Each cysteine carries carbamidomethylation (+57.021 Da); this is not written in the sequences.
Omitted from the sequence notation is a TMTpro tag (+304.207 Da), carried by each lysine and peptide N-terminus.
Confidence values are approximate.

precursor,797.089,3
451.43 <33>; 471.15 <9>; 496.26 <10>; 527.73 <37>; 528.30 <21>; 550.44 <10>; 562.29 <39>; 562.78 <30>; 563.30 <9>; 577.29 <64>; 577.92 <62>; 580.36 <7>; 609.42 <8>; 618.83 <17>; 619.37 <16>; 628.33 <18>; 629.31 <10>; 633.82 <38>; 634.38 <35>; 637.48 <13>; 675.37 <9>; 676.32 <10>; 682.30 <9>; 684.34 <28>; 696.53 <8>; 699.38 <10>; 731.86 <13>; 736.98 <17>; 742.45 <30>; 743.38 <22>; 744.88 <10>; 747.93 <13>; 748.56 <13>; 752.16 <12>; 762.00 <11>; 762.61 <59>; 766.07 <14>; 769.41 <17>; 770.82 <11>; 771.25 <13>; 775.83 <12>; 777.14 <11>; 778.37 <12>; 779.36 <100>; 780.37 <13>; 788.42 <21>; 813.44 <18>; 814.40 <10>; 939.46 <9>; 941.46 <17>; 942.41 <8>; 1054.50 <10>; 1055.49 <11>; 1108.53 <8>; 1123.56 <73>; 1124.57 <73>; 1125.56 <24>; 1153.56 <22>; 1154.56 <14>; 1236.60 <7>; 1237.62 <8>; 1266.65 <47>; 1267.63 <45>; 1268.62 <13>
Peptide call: ADMFDGLVLPGGVANPDQLR 0.90
Share of listed intensity explained: 39%
Bonds covered: 10 of 19
From protein: ThiJ/PfpI family protein (KY5_6862c, A0A291QJ92)
Neutral mass: 2388.245 Da
Stretches of unproven order: A1-F4, D5-G6, G11-V13, P16-L19
Labelled peaks:
451.43 <33> [?]; 471.15 <9> [?]; 496.26 <10> [?]; 527.73 <37> [b7(2+)]; 528.30 <21> [?]; 550.44 <10> [?]; 562.29 <39> [y11(2+)]; 562.78 <30> [?]; 563.30 <9> [?]; 577.29 <64> [b8(2+)]; 577.92 <62> [?]; 580.36 <7> [?]; 609.42 <8> [?]; 618.83 <17> [y12(2+)]; 619.37 <16> [?]; 628.33 <18> [y5]; 629.31 <10> [?]; 633.82 <38> [b9(2+)]; 634.38 <35> [?]; 637.48 <13> [?]; 675.37 <9> [?]; 676.32 <10> [?]; 682.30 <9> [b10(2+)]; 684.34 <28> [?]; 696.53 <8> [?]; 699.38 <10> [?]; 731.86 <13> [?]; 736.98 <17> [?]; 742.45 <30> [y6]; 743.38 <22> [?]; 744.88 <10> [?]; 747.93 <13> [?]; 748.56 <13> [?]; 752.16 <12> [?]; 762.00 <11> [?]; 762.61 <59> [?]; 766.07 <14> [?]; 769.41 <17> [b4]; 770.82 <11> [?]; 771.25 <13> [?]; 775.83 <12> [?]; 777.14 <11> [?]; 778.37 <12> [?]; 779.36 <100> [?]; 780.37 <13> [?]; 788.42 <21> [?]; 813.44 <18> [y7]; 814.40 <10> [y7+i]; 939.46 <9> [?]; 941.46 <17> [b6]; 942.41 <8> [b6+i]; 1054.50 <10> [b7]; 1055.49 <11> [?]; 1108.53 <8> [b19(2+)]; 1123.56 <73> [y11]; 1124.57 <73> [?]; 1125.56 <24> [?]; 1153.56 <22> [b8]; 1154.56 <14> [b8+i]; 1236.60 <7> [y12]; 1237.62 <8> [?]; 1266.65 <47> [b9]; 1267.63 <45> [b9+i]; 1268.62 <13> [?]

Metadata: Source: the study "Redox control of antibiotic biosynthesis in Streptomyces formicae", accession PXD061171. The sample was sourced from Streptomyces formicae. Experimental condition: material: whole-cell biomass; medium: SFM agar; time: 5 days growth. Proteolysis: trypsin. The measurements used Orbitrap Eclipse as the mass spectrometer and CID for fragmentation. The fragment scans are low resolution (about ±0.5 m/z).